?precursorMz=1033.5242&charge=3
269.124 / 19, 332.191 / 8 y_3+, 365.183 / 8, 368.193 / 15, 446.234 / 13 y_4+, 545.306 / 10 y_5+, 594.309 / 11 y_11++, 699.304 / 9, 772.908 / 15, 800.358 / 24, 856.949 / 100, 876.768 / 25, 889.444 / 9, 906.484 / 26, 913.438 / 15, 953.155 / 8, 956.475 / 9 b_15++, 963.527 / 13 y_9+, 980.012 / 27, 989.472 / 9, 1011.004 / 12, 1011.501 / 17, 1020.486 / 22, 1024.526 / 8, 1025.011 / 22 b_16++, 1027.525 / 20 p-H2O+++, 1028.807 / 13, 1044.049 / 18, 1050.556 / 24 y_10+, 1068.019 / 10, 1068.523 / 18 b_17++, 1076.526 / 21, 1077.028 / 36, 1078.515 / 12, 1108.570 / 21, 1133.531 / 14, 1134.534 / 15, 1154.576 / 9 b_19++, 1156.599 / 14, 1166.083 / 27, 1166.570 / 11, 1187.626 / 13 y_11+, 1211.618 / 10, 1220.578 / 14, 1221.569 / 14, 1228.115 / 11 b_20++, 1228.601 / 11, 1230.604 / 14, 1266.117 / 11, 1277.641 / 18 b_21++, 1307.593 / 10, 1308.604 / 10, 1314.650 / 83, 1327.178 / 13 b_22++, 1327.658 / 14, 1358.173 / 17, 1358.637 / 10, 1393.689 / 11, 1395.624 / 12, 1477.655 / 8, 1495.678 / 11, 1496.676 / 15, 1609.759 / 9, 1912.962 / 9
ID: LEEELKARIEQWEQEHSTAFVVNGQK
ID confidence: strong
PTMs: none; Molecular formula: C136H212N38O45; Explained intensity: 20%; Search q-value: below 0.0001; Taxon: Mus musculus; Observed mass: 3097.551 Da; Residues the ladder does not order: L1-E15, T18-A19, G24-K26

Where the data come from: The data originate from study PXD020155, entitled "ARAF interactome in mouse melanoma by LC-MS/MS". The biological source of the sample is Mus musculus. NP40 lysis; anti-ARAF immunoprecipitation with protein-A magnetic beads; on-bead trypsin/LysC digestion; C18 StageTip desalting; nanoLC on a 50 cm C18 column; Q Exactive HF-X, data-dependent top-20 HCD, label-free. Conditions of this sample: strain: NRAS-mutated mouse melanoma cells; material: cultured melanoma cells; medium: HAM F-12 with 10% fetal bovine serum; extract: anti-ARAF immunoprecipitation, on-bead tryptic digest. Digest: trypsin. Acquired on Q Exactive HF-X with HCD.